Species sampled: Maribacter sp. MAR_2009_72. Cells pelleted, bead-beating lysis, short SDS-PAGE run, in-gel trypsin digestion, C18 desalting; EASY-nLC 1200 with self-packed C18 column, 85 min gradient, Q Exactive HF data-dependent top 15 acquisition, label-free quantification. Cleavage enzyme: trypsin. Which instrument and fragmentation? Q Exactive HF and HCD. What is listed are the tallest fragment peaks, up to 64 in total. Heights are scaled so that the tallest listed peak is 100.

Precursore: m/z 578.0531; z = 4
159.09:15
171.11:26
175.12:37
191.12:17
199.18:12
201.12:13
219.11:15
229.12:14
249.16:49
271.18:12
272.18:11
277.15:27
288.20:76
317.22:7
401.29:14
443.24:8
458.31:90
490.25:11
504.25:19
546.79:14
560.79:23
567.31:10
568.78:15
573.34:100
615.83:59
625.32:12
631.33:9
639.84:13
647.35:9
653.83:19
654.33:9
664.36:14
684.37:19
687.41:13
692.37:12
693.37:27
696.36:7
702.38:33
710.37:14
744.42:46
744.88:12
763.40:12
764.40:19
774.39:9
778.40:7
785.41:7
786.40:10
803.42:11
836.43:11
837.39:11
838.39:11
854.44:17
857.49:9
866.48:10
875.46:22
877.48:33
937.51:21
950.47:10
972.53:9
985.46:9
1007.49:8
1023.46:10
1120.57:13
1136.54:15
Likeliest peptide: GIIDDKNNHLWLSTEDGIIR
Assignment confidence: almost certain
Modifications: none; Chemical formula: C101H161N29O33; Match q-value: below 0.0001; Observed mass: 2308.183 Da
Fragment assignments: 159.09 -> immonium W, 171.11 -> b2, 175.12 -> y1, 201.12 -> internal LS, 229.12 -> internal ID, 271.18 -> y2-NH3, 288.20 -> y2, 401.29 -> y3, 458.31 -> y4, 504.25 -> b9²⁺, 560.79 -> b10²⁺, 573.34 -> y5, 625.32 -> b6-NH3, 653.83 -> b11²⁺, 684.37 -> y6-H2O, 702.38 -> y6, 710.37 -> b12²⁺, 744.88 -> b13-H2O²⁺, 786.40 -> y7-NH3, 803.42 -> y7, 1007.49 -> b9, 1120.57 -> b10